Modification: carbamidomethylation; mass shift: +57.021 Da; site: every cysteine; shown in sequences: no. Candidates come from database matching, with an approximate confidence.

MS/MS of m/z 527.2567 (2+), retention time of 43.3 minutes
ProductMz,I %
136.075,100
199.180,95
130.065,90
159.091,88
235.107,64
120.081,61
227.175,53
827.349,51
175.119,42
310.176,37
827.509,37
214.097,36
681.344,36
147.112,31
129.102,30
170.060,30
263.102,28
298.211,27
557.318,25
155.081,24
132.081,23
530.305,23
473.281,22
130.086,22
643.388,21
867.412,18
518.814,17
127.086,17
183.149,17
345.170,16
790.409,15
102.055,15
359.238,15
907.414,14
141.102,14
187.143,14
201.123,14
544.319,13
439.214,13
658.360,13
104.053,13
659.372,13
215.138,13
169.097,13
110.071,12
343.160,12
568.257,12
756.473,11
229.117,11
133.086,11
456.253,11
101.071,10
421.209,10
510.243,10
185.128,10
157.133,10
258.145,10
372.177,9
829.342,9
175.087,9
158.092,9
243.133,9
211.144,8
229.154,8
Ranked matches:
1. WWLEEYK - 0.99
Mods: none
Chemical formula: C53H68N10O13
Theoretical neutral mass: 1052.4967 Da
Precursor mass error: +2.0 ppm
Matched intensity: 29%
Neutral mass: 1052.499 Da
Annotated peaks: y1 +K = 147.11, y2 +Y = 310.18, y3 +E = 439.21, y4 +E = 568.26, y5 +L = 681.34, y6 +W = 867.41, b6 = 907.41, y1-H2O = 129.10, y1-NH3 = 130.09, y3-H2O = 421.21, a2 = 345.17, internal LEE = 372.18, imm(E) = 102.06, imm(Y) = 136.08, imm(W) = 159.09
Probably mixed in: ILALLIQNR, charge 2, m/z 527.34; its peaks: y1 = 175.12, b2 = 227.18, b3 = 298.21, y4 = 530.31, y5 = 643.39, y6 = 756.47, y7 = 827.51

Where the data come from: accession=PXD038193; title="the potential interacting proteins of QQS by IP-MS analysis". Species of origin: Arabidopsis thaliana. Sample conditions: material: anthers; time: flower stage 12-15; genotype: QQS overexpression (35S:QQS-GFP); extract: anti-GFP immunoprecipitation. The proteins underwent trypsin digestion. Setup: LTQ, HCD.